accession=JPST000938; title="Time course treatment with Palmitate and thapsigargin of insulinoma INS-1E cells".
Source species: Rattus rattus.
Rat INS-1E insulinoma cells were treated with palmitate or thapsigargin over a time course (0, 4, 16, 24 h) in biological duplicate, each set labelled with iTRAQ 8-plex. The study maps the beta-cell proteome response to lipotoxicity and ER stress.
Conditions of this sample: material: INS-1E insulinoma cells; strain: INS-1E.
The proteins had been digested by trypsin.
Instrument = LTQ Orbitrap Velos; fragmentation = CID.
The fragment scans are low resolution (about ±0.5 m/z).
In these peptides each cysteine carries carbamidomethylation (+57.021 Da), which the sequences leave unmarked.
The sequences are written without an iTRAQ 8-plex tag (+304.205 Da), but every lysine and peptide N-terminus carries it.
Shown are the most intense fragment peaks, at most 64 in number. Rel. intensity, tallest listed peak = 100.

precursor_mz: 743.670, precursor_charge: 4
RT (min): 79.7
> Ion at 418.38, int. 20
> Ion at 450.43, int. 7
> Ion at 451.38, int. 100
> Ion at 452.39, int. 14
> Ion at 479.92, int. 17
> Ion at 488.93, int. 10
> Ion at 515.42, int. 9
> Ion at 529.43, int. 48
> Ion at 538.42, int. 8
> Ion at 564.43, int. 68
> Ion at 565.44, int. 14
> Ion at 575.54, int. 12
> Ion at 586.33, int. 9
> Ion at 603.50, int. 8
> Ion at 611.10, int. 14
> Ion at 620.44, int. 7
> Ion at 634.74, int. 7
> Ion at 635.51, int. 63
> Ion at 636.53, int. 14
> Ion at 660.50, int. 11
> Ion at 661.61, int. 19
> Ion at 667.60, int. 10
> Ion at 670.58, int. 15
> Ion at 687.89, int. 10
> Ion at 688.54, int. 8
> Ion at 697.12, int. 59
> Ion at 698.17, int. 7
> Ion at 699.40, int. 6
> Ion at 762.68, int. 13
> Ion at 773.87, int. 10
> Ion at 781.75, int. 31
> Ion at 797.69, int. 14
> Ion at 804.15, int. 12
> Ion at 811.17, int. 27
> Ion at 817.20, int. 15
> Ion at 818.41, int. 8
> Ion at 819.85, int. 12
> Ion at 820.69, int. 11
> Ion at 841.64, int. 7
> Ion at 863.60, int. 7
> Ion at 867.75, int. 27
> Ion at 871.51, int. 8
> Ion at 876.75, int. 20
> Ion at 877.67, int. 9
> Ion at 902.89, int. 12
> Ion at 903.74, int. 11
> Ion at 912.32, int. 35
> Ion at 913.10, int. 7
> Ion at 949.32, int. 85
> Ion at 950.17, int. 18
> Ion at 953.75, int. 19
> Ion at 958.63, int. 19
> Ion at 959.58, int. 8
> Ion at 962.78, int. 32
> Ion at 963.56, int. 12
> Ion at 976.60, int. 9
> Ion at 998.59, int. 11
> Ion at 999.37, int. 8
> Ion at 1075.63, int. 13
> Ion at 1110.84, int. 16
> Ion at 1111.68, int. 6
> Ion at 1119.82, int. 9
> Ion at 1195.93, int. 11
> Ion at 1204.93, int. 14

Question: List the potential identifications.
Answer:
1. IGQGASGTVYTALDIATGQEVAIK, probability 0.99

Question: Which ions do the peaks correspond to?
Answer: b1 at 418.38 | y1 at 451.38 | y1 M+1 at 452.39 | y2 at 564.43 | y2 M+1 at 565.44 | y8^2 or a3 at 575.54 | b3-17 at 586.33 | b3 at 603.50 | y3 at 635.51 | y3 M+1 at 636.53 | b4 at 660.50 | y10^2 at 667.60 | b12-18^2 at 697.12 | b13^2 at 762.68 | y12^2 at 781.75 | b14-18^2 at 811.17 | y13^2 at 817.20 | b14^2 at 819.85 | y5 at 863.60 | y14^2 or b15-18^2 at 867.75 | b15^2 at 876.75 | b16^2 at 912.32 | y15^2 at 949.32 | b17-18^2 at 953.75 | b8-18 at 958.63 | b17^2 at 962.78 | b8 at 976.60 | y16^2 at 998.59 | b9 at 1075.63 | b20-18^2 at 1110.84 | b20^2 at 1119.82 | b22-18^2 at 1195.93 | b22^2 at 1204.93

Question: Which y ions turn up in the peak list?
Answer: y1, y2, y3, y5, y10, y12, y13, y15 and y16.